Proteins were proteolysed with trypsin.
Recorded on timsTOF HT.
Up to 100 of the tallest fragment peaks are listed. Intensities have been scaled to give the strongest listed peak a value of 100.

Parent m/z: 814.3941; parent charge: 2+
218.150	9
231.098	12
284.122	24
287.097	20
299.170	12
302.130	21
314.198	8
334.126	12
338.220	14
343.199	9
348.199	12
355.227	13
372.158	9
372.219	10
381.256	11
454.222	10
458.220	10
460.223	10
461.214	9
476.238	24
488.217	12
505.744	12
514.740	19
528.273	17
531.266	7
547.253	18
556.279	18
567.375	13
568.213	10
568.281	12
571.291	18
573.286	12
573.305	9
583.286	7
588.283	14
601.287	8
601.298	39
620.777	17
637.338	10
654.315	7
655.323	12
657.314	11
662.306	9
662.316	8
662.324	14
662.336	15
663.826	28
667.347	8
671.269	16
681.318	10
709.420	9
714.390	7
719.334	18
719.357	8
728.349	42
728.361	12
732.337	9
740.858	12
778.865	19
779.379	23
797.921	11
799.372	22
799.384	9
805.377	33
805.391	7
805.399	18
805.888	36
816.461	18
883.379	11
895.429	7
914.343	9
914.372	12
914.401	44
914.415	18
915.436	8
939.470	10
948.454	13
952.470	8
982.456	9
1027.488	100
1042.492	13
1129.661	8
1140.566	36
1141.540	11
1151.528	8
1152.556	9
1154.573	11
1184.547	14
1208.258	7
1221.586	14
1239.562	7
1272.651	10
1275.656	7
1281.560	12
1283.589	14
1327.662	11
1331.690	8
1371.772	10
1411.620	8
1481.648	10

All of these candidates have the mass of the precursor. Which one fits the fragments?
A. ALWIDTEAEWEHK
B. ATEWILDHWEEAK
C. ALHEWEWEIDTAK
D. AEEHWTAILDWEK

ATEWILDHWEEAK (B). Matched b and y ions stand at 4 for A, 16 for B, 3 for C and 2 for D.

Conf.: near certain, 99%
Peak annotations:
ion	m/z
y8	1027.488
y7	914.401
y11++	728.349
b5	601.298
y9	1140.566
parent-NH3++	805.888
y10++	663.826
b3-H2O	284.122
y4	476.238
y6	799.372
b3	302.130
y12++	778.865
y11-H2O++	719.334
b8-H2O	948.454
b4	488.217
y10-NH3++	655.323
b12	1481.648
int DHWE	568.213
y4-H2O	458.220
b12-H2O++	732.337
y2	218.150
a5	573.305
b9	1152.556
y5	662.316
b5-H2O	583.286
parent-H2O++	805.391
b6	714.390